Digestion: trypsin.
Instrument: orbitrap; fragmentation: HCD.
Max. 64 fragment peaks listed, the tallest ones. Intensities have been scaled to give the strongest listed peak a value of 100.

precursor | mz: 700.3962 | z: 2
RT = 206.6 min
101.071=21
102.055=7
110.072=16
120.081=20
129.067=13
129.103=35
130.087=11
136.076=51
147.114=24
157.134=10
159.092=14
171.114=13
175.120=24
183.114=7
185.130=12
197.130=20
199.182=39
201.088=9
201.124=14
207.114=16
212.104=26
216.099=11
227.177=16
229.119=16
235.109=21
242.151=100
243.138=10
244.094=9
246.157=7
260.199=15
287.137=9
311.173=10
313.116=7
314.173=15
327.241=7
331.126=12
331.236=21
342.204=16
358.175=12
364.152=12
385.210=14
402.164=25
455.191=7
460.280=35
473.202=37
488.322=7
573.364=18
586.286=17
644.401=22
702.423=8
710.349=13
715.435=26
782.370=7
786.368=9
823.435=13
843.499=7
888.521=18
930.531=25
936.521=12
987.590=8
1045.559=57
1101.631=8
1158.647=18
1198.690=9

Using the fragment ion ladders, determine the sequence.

Converting the precursor at m/z 700.3962 (2+) to neutral mass gives 1398.778 Da.

y ions: C-terminus first, starting mass water plus a proton (19.018):
y1 147.114: +128.096 = K
y2 260.199: +113.085 = L/I
y3 331.236: +71.037 = A
y4 460.280: +129.044 = E
y5 573.364: +113.084 = L/I
y6 644.401: +71.037 = A
y7 715.435: +71.034 = A
y8 843.499: +128.064 = Q
y9 930.531: +87.032 = S
y10 1045.559: +115.028 = D
y11 1158.647: +113.088 = L/I
Whole peptide (MH+) minus the last y ion: 241.14 = a mass that would fit L/I + Q

b-ion series, N-terminus onward, starting at 1.007 (a proton):
b? 129.067: +128.060 = a mass that would fit Q, or A + G
b? 242.151: +113.084 = L/I

Together the steps give [128.060 Da]LLDSQAALEALK, with each open stretch written as its mass. Any L could be I.

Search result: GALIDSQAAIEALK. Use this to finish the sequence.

GA accounts for the 128.060 gap (calc. 128.059).
Calculated mass 1398.772 Da; observed 1398.778 Da.

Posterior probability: 0.99
Marked peaks: 101.071 is a2 | 102.055 is imm. E | 129.067 is b2 | 129.103 is y1-H2O | 130.087 is y1-NH3 | 147.114 is y1 | 242.151 is b3 | 260.199 is y2 | 287.137 is SQA internal | 313.116 is DSQ-H2O internal | 314.173 is AIE internal | 331.126 is DSQ internal | 331.236 is y3 | 342.204 is LID internal | 358.175 is SQAA internal | 385.210 is AAIE internal | 402.164 is DSQA internal | 460.280 is y4 | 573.364 is y5 | 644.401 is y6 | 715.435 is y7 | 843.499 is y8 | 930.531 is y9 | 1045.559 is y10 | 1158.647 is y11